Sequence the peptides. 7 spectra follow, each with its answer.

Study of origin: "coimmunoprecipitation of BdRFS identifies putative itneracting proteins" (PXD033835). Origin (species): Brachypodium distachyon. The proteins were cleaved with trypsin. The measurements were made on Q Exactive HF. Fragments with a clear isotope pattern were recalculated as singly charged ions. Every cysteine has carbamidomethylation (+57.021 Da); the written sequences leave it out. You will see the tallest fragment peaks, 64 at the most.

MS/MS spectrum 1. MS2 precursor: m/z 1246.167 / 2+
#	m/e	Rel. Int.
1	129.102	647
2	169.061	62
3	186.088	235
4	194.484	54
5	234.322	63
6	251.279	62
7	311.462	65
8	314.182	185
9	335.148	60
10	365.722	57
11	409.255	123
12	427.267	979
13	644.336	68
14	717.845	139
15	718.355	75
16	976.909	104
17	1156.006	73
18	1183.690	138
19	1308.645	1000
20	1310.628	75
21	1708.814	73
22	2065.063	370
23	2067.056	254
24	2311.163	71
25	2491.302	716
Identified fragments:
335.148 → y2+
718.355 → y6+
1308.645 → y11+
2065.063 → y19+
186.088 → b2+
314.182 → b3+
427.267 → b4+
1183.690 → b12+
169.061 → b2-NH3+
409.255 → b4-H2O+
Best match: GQKIPLFSAAGLPHNEIAAQICR (highly likely, 90%)

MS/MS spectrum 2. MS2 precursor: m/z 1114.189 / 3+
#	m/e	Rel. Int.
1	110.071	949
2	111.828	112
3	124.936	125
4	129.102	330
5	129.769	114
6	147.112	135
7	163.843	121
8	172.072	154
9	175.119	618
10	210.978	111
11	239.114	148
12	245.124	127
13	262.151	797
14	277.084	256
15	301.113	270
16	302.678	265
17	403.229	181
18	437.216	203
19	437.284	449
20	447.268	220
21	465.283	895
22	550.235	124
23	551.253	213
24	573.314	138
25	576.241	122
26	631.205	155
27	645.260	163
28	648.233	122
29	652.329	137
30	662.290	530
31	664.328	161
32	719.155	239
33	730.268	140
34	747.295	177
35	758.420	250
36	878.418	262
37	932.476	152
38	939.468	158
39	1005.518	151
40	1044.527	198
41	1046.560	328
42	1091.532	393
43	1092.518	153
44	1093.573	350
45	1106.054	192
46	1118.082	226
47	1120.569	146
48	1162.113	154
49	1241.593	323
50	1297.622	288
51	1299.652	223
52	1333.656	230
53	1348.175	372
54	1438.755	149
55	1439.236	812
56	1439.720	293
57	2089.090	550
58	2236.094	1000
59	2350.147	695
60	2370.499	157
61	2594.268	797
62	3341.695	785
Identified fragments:
175.119 → y1+
652.329 → y11++
1044.527 → y18++
2350.147 → y20+
2594.268 → y22+
1297.622 → y22++
172.072 → b2+
301.113 → b3+
648.233 → b6+
747.295 → b7+
631.205 → b6-NH3+
730.268 → b7-NH3+
Best match: GNEM[+15.9949]AEVLMDFPQLTMTLPDGREESVMKR (highly likely, 90%)

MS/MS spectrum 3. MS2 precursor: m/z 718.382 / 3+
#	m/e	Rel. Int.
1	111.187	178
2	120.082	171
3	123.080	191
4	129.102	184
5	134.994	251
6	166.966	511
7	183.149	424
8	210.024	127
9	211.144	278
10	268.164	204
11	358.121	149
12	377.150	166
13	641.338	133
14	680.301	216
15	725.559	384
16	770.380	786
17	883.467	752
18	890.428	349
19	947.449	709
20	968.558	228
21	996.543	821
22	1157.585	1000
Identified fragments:
680.301 → y5+
890.428 → y7+
947.449 → y8+
1157.585 → y10+
641.338 → b7+
770.380 → b8+
883.467 → b9+
996.543 → b10+
183.149 → internal LP-CO
211.144 → internal LP
268.164 → internal PLG
120.082 → F immonium
Best match: LGRGGAEEILPLGPLNDFER (highly likely, 90%)

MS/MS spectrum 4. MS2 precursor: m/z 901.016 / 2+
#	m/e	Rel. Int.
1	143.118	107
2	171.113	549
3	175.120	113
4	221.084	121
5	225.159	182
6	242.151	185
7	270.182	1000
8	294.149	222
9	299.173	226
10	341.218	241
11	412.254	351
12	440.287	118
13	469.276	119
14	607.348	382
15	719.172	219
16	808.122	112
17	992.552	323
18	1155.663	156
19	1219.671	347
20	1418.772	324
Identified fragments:
294.149 → y2+
607.348 → y5+
992.552 → y9+
1219.671 → y12+
1418.772 → y15+
171.113 → b2+
270.182 → b3+
440.287 → b5+
143.118 → a2+
242.151 → internal LGA
299.173 → internal IGQ
341.218 → internal AVLG
Best match: VAVLGAAGGIGQSLSLLM[+15.9949]K (highly likely, 90%)

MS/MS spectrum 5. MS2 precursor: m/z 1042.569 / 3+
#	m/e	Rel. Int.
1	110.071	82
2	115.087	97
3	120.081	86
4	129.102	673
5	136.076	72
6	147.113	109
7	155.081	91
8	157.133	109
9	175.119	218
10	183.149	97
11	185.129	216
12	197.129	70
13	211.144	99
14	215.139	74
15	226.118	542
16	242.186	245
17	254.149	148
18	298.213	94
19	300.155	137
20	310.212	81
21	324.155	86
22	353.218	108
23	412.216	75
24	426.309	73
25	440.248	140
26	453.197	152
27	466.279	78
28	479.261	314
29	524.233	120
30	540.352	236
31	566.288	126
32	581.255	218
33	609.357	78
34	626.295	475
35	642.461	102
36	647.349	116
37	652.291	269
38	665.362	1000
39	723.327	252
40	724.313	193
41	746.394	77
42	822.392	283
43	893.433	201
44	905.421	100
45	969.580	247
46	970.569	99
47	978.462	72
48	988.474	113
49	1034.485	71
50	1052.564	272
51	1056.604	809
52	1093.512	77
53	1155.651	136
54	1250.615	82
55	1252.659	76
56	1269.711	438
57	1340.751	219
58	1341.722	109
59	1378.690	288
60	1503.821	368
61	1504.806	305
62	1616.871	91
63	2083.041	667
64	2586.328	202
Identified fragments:
175.119 → y1+
642.461 → y5+
969.580 → y8+
1056.604 → y9+
1155.651 → y10+
1269.711 → y11+
1340.751 → y12+
1503.821 → y13+
1616.871 → y14+
2586.328 → y23+
185.129 → b2+
298.213 → b3+
426.309 → b4+
540.352 → b5+
1378.690 → b13-H2O+
746.394 → b14-H2O++
157.133 → a2+
136.076 → Y immonium
Best match: AILKNPDDNTQVSLIYANVSPDDILLKR (highly likely, 90%)

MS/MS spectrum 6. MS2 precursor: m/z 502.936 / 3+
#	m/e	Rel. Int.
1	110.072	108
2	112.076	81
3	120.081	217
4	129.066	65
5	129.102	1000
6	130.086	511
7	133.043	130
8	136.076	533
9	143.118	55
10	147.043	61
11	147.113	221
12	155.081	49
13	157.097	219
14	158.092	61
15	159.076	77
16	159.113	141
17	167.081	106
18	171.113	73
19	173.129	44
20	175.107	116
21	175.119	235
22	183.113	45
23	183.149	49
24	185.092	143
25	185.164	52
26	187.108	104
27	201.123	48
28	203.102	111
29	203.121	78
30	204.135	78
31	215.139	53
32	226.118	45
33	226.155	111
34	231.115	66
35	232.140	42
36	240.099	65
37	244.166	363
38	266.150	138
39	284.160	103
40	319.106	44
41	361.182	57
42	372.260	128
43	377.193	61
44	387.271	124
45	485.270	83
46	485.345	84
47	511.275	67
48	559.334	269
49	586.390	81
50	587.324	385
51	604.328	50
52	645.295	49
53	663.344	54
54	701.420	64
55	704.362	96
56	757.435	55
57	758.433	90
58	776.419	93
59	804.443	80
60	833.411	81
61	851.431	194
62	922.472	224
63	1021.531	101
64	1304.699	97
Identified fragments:
175.119 → y1+
361.182 → y3+
704.362 → y6+
851.431 → y7+
922.472 → y8+
1021.531 → y9+
511.275 → y9++
604.328 → y11++
1304.699 → y12+
203.102 → b2+
158.092 → y1-NH3+
833.411 → y7-H2O+
185.092 → b2-H2O+
175.107 → a2+
266.150 → internal PSV-H2O
284.160 → internal PSV
120.081 → F immonium
Best match: TTPSVVAFSQKGER (almost certain, 99%)

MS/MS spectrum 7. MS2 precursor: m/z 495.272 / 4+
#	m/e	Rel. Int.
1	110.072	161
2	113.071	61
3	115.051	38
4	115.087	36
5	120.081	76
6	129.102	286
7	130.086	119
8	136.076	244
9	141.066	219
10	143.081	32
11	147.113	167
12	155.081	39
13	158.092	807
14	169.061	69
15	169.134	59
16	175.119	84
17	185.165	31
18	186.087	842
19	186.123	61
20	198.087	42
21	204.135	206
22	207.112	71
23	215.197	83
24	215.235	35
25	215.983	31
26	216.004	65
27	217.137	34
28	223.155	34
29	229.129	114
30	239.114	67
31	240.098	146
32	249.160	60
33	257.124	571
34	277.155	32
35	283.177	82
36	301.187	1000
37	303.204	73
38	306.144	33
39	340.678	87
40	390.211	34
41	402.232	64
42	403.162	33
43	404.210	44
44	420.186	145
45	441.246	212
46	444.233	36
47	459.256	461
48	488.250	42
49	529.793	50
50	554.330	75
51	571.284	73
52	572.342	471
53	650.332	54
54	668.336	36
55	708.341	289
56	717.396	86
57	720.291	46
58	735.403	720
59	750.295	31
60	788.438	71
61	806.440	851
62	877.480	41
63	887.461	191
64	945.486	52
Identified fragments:
147.113 → y1+
945.486 → y8+
529.793 → y9++
571.284 → b5+
708.341 → b6+
404.210 → b7++
129.102 → y1-H2O+
130.086 → y1-NH3+
110.072 → H immonium
Best match: IREGDHVIIGQCRPLSK (highly likely, 90%)